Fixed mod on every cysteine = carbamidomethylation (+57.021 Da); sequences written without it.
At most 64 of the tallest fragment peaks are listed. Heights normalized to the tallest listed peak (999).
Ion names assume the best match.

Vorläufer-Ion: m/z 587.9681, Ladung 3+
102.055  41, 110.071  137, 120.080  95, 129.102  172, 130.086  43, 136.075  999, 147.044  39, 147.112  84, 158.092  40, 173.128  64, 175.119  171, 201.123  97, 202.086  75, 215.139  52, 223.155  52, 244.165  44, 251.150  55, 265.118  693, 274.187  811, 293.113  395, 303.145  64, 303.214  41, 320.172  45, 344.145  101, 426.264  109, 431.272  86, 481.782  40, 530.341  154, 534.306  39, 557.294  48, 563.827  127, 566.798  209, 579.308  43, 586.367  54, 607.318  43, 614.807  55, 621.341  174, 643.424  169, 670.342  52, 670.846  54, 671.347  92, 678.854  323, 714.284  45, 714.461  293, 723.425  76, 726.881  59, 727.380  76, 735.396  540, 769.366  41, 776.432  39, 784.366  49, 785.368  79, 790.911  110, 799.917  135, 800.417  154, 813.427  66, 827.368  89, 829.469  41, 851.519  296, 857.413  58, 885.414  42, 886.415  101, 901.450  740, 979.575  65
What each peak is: 147.11 is y1 +K; 303.21 is y2 +R; 431.27 is y3 +Q; 530.34 is y4 +V; 643.42 is y5 +I; 714.46 is y6 +A; 851.52 is y7 +H; 426.26 is y7++; 979.58 is y8 +Q; 563.83 is y9++ +F; 621.34 is y10++ +D; 678.85 is y11++ +D; 735.40 is y12++ +I; 799.92 is y13++ +E; 293.11 is b2 +YE; 129.10 is y1-H2O; 130.09 is y1-NH3; 481.78 is y8-NH3++; 670.34 is y11-NH3++; 726.88 is y12-NH3++; 790.91 is y13-H2O++; 265.12 is a2; 344.15 is IDD internal; 102.06 is E immonium; 110.07 is H immonium; 120.08 is F immonium; 136.08 is Y immonium; 670.85 is y11-NH3++ iso1; 727.38 is y12-NH3++ iso1; 800.42 is y13++ iso1
Leading candidate: YEIDDFQHAIVQRK, secure
Mods: none
Elemental formula: C79H120N22O24
Precursor error: -1.2 ppm
Bond coverage: 13 of 13
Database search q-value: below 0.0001
Precursor neutral mass: 1760.882 Da

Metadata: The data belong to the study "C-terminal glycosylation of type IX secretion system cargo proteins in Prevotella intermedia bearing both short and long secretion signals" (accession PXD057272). Sample from Prevotella intermedia ATCC 25611 = DSM 20706. Sample details: strain: ATCC 25611; medium: brain-heart infusion and tryptic soy broth with hemin, vitamin K and cysteine; time: 24 h growth. enzyme=trypsin. MS instrument: Orbitrap Fusion Lumos.